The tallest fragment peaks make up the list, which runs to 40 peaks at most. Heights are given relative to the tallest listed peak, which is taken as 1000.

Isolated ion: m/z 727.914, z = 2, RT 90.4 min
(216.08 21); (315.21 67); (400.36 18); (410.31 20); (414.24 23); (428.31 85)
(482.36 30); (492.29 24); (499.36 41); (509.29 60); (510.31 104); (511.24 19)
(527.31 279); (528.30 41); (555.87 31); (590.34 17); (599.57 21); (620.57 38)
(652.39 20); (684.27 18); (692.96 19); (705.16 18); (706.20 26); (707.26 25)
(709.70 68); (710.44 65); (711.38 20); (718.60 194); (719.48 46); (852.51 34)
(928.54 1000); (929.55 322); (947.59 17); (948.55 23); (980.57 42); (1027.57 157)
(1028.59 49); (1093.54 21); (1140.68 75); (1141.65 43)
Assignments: [(590.34, "y5"), (928.54, "y8 +PLQ"), (1027.57, "y9 +V"), (1140.68, "y10 +L"), (620.57, "y11++ +V"), (216.08, "b2 +TN"), (315.21, "b3 +V"), (428.31, "b4 +L"), (527.31, "b5 +V"), (410.31, "b4-H2O"), (509.29, "b5-H2O"), (510.31, "b5-NH3"), (499.36, "a5"), (511.24, "b5-NH3 13C"), (528.30, "b5 13C"), (929.55, "y8 13C"), (1028.59, "y9 13C"), (1141.65, "y10 13C")]
Proposed peptides:
1) TNVLVPLQEINSK - confident
Modifications: none
Formula: C64H111N17O21
Cleavages seen: 5 of 12
Precursor neutral mass: 1453.813 Da

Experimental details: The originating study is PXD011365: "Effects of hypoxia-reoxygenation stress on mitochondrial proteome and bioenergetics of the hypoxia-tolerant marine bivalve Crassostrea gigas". Biological source: Magallana gigas. The sample: material: gill mitochondria; extract: phosphoprotein-enriched mitochondrial proteins. The digesting enzyme was trypsin. Ions fragmented via CID. Expect fragment mass errors of up to 0.5 m/z.